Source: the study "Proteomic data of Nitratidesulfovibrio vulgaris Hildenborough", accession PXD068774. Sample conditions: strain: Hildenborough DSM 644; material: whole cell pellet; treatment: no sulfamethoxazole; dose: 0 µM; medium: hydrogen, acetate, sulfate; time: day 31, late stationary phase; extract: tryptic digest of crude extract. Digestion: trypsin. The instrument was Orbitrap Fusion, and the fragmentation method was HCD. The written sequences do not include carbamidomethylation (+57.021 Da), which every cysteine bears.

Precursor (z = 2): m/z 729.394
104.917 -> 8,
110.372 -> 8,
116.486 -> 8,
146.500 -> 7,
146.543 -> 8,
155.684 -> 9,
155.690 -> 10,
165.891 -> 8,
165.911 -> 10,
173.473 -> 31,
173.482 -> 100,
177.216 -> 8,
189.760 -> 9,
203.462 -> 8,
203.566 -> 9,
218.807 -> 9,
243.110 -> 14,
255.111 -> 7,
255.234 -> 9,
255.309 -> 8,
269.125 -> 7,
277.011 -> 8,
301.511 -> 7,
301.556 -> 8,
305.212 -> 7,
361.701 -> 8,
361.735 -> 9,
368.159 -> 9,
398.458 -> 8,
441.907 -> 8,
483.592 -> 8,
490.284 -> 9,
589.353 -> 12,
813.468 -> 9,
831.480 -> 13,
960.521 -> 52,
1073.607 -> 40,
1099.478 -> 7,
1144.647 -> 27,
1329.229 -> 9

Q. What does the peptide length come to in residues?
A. 14 amino acid residues.

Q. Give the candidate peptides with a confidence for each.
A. AGNAALEELVMALR [confident, 99%]

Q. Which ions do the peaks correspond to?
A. 243.110 = b(3) | 368.159 = b(5)-NH3 | 490.284 = y(4) | 589.353 = y(5) | 813.468 = y(7)-H2O | 831.480 = y(7) | 960.521 = y(8) | 1073.607 = y(9) | 1144.647 = y(10)